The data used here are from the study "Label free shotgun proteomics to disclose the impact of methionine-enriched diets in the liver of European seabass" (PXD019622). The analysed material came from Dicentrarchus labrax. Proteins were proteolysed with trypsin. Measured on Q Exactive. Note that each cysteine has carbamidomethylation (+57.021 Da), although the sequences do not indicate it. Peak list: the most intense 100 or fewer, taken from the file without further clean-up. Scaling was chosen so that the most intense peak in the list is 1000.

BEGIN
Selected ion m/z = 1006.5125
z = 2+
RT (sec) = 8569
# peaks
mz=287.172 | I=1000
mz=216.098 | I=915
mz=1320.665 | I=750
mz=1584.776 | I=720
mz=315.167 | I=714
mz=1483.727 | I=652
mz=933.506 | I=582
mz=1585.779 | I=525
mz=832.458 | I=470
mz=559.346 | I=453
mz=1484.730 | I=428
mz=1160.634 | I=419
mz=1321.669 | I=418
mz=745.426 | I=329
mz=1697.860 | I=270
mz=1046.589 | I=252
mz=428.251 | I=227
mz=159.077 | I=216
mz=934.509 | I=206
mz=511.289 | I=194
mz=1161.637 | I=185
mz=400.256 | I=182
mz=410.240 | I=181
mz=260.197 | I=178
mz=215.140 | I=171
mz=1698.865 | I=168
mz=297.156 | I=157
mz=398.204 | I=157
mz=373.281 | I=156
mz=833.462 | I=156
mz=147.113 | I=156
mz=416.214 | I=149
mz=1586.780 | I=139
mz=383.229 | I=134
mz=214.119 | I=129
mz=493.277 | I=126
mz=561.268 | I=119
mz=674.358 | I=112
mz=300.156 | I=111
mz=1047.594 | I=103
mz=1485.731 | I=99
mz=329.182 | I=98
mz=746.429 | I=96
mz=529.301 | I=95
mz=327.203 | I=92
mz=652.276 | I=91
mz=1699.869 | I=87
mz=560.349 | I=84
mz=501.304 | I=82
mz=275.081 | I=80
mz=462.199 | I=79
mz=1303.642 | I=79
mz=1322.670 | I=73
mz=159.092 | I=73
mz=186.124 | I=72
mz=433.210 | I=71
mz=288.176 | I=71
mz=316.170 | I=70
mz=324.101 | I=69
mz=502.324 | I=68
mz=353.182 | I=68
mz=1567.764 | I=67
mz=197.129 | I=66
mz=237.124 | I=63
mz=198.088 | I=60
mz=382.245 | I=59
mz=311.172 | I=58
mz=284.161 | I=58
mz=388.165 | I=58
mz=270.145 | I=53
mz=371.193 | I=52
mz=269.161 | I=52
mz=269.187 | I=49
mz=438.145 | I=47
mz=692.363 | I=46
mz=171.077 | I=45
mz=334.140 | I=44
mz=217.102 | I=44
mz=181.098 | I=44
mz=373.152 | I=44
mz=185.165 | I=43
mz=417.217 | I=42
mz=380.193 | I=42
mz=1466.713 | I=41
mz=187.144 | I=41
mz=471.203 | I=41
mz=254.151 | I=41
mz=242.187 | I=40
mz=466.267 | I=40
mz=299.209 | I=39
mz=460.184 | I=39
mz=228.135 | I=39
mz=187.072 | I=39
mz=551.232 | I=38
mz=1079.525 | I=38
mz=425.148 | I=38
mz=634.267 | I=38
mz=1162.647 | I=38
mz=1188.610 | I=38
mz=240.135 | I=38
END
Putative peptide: TGGVLTYCNLTSWGELLK
Confidence in the match: almost certain
Elemental formula: C90H142N22O28S
Calculated mass: 2011.0085 Da
Mass error: +1.0 ppm
Share of listed intensity explained: 89%
Bonds covered: 16 of 17
Protein match: Guanidinoacetate N-methyltransferase (gamt, A0A8C4I4X9)
Location: 161-178
Precursor neutral mass: 2011.010 Da
Fragment matches:
m/z 147.113: y1 +K
m/z 260.197: y2 +L
m/z 373.281: y3 +L
m/z 502.324: y4 +E
m/z 559.346: y5 +G
m/z 745.426: y6 +W
m/z 832.458: y7 +S
m/z 933.506: y8 +T
m/z 1046.589: y9 +L
m/z 1160.634: y10 +N
m/z 1320.665: y11 +C
m/z 1483.727: y12 +Y
m/z 1584.776: y13 +T
m/z 1697.860: y14 +L
m/z 159.077: b2 +TG
m/z 216.098: b3 +G
m/z 315.167: b4 +V
m/z 428.251: b5 +L
m/z 529.301: b6 +T
m/z 692.363: b7 +Y
m/z 1079.525: b10 +CNL
m/z 242.187: y2-H2O
m/z 1303.642: y11-NH3
m/z 1466.713: y12-NH3
m/z 198.088: b3-H2O
m/z 297.156: b4-H2O
m/z 410.240: b5-H2O
m/z 511.289: b6-H2O
m/z 674.358: b7-H2O
m/z 287.172: a4
m/z 400.256: a5
m/z 501.304: a6
m/z 187.072: int GE
m/z 187.144: int LT-CO
m/z 197.129: int LT-H2O
m/z 214.119: int GGV
m/z 215.140: int LT
m/z 228.135: int NL
m/z 275.081: int CN
m/z 300.156: int GEL
m/z 311.172: int NLT-H2O
m/z 324.101: int YC
m/z 327.203: int GGVL
m/z 329.182: int NLT
m/z 373.152: int WGE
m/z 388.165: int CNL
m/z 416.214: int NLTS
m/z 425.148: int TYC
m/z 438.145: int YCN
m/z 460.184: int SWGE
m/z 551.232: int YCNL
m/z 159.092: imm W
m/z 217.102: b3 13C
m/z 288.176: a4 13C
m/z 316.170: b4 13C
m/z 417.217: int NLTS 13C
m/z 560.349: y5 13C
m/z 746.429: y6 13C
m/z 833.462: y7 13C
m/z 934.509: y8 13C
m/z 1047.594: y9 13C
m/z 1161.637: y10 13C
m/z 1162.647: y10 13C2
m/z 1321.669: y11 13C
m/z 1322.670: y11 13C2
m/z 1484.730: y12 13C
m/z 1485.731: y12 13C2
m/z 1585.779: y13 13C
m/z 1586.780: y13 13C2
m/z 1698.865: y14 13C
m/z 1699.869: y14 13C2